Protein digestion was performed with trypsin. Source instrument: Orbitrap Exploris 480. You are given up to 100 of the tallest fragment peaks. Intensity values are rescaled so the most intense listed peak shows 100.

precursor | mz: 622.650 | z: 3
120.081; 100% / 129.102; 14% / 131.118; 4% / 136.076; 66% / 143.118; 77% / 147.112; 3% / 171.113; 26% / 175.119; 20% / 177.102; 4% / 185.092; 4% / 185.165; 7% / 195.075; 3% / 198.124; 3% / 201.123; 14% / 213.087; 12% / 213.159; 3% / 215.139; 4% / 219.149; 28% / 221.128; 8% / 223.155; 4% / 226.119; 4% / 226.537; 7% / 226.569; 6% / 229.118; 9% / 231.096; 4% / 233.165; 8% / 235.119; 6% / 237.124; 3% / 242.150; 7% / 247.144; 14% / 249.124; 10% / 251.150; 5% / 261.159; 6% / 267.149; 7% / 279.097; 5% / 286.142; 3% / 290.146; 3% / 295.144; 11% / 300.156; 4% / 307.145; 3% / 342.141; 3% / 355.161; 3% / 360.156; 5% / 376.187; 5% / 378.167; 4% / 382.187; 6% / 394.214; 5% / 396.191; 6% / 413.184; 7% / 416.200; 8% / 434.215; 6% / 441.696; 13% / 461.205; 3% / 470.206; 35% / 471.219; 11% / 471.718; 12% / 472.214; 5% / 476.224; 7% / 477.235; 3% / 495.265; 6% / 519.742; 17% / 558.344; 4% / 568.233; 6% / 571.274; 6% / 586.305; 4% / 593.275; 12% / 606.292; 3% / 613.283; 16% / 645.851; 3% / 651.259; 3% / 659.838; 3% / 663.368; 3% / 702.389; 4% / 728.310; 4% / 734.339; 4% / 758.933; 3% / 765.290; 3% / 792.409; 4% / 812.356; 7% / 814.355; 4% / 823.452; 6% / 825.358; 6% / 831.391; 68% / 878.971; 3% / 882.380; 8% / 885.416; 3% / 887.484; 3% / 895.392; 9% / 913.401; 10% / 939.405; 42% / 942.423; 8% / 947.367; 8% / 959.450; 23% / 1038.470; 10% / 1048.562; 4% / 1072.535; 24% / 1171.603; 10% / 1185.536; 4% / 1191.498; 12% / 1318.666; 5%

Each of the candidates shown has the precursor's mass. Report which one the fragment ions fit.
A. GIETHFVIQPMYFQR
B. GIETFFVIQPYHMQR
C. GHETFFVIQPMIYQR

It's B: GIETFFVIQPYHMQR. b and y ions matched in the spectrum: 3 for A, 15 for B and 3 for C.

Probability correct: 99%
Interpreted peaks:
- 120.081: imm(F)
- 136.076: imm(Y)
- 143.118: a2+
- 171.113: b2+
- 175.119: y1+
- 185.165: internal VI-CO
- 198.124: internal QP-CO
- 213.087: internal ET-H2O
- 213.159: internal VI
- 219.149: internal FV-CO
- 221.128: internal TF-CO
- 226.119: internal QP
- 231.096: internal ET
- 242.150: internal IQ
- 247.144: internal FV
- 249.124: internal TF
- 267.149: internal FF-CO
- 286.142: y4++
- 295.144: internal FF
- 300.156: b3+
- 360.156: internal ETF-H2O
- 378.167: internal ETF
- 394.214: internal FFV
- 396.191: internal TFF
- 416.200: y6++
- 434.215: y3+
- 471.718: y7-NH3++
- 571.274: y4+
- 586.305: y9++
- 659.838: y10++
- 734.339: y5+
- 831.391: y6+
- 942.423: y7-NH3+
- 959.450: y7+
- 1072.535: y8+
- 1171.603: y9+
- 1318.666: y10+